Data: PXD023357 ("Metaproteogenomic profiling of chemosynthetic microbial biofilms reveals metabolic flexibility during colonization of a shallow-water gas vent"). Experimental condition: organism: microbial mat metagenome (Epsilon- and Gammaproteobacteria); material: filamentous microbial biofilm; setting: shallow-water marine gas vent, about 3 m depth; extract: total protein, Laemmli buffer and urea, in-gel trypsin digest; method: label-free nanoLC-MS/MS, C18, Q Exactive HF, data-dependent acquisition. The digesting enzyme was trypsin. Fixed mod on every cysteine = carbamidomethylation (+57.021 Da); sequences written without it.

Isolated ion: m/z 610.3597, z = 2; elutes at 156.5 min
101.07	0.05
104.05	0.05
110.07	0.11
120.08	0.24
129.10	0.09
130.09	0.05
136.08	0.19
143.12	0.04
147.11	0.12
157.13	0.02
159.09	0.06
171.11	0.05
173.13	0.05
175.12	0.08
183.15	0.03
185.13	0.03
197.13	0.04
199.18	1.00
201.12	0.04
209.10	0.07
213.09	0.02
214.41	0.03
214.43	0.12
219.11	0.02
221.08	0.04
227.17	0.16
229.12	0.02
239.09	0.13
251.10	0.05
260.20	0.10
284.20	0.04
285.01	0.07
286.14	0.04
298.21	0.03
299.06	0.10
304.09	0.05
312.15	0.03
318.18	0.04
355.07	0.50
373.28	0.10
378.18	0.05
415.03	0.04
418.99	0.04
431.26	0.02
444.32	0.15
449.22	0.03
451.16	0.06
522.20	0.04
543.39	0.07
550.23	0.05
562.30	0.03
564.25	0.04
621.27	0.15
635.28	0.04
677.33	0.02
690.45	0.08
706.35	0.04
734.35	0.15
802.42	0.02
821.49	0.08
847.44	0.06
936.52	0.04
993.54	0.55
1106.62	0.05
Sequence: LIGDMFVALLK [high, 99%]
Modified residues: none
Chemical formula: C58H98N12O14S
Share of listed intensity explained: 59%
Cleavages seen: 10 of 10
Residues whose order the peaks leave open: none
Peaks accounted for:
  199.18 a2
  993.54 y9
  120.08 F immonium
  227.17 b2
  444.32 y4
  147.11 y1
  373.28 y3
  260.20 y2
  129.10 y1-H2O
  690.45 y6
  821.49 y7
  543.39 y5
  847.44 b8
  451.16 internal GDMF
  378.18 internal MFV
  130.09 y1-NH3
  304.09 internal GDM
  1106.62 y10
  104.05 M immonium
  171.11 internal IG
  284.20 b3
  936.52 y8
  286.14 internal IGD
  318.18 internal FVA
  143.12 internal IG-CO
  449.22 internal MFVA
  185.13 internal AL
  298.21 internal ALL
  157.13 internal AL-CO
  677.33 b6
  431.26 internal FVAL